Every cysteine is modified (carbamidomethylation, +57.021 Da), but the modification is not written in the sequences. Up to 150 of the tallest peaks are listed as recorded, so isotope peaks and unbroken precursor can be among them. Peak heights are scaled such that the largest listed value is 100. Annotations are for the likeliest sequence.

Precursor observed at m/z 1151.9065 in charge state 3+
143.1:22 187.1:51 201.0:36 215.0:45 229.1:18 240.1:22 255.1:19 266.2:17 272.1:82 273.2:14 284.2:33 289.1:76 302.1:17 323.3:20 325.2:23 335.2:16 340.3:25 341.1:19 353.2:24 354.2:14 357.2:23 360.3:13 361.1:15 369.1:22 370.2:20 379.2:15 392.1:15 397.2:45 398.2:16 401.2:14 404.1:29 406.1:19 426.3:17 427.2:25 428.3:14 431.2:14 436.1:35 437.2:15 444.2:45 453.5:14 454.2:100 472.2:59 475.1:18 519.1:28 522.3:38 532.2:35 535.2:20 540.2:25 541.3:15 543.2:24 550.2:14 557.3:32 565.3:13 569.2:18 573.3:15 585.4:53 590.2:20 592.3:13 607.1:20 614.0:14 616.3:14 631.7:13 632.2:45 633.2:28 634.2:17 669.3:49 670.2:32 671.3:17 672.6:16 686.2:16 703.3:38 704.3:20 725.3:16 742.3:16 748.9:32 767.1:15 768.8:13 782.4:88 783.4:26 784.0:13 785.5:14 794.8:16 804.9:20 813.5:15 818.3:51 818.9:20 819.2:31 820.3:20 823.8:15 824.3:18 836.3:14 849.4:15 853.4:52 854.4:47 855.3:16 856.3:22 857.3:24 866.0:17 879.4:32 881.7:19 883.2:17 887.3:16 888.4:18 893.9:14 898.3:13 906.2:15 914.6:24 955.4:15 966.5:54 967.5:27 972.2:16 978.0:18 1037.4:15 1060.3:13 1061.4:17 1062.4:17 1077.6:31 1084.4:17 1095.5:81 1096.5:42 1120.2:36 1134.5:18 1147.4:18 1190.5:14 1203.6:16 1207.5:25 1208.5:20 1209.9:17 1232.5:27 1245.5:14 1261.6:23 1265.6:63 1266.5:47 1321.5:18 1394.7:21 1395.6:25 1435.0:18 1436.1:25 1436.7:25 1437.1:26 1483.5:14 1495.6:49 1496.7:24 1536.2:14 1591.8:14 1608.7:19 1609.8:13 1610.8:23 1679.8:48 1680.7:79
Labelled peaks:
y2 289.1
y3 404.1
y4 532.2
y5 669.3
y5^2 335.2
y6 782.4
y7 853.4
y8 966.5
y9 1095.5
y10 1208.5
y11 1265.6
y12 1394.7
y13 1495.6
y14 1608.7
y14^2 804.9
y15 1679.8
b2 215.0
b3 272.1
b5 472.2
b6 585.4
b5-18 454.2
a2 187.1
a4 357.2
b10-17 or y20^2 1084.4
y29^2 or y14-17 1591.8
y6 13C 783.4
y8 13C 967.5
y9 13C 1096.5
y11 13C 1266.5
y13 13C 1496.7
y14 13C 1609.8
Match: TLGISLPMCQDADSTAIAITEGIELALHQDNR (99%)
Mods: only the fixed ones
Backbone bonds with an ion: 18 of 31
From protein: Probable cytosol aminopeptidase (pepA, Q11A96)
Residues: 115-146
Taxon: Trichodesmium erythraeum
Precursor neutral mass: 3452.698 Da

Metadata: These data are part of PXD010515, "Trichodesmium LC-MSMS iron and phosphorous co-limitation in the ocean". Species of origin: Trichodesmium erythraeum IMS101. Recorded for this sample: strain: IMS101. The digesting enzyme was trypsin. Spectra from Orbitrap Fusion. Fragments were measured at unit resolution, so match them within 0.5 m/z.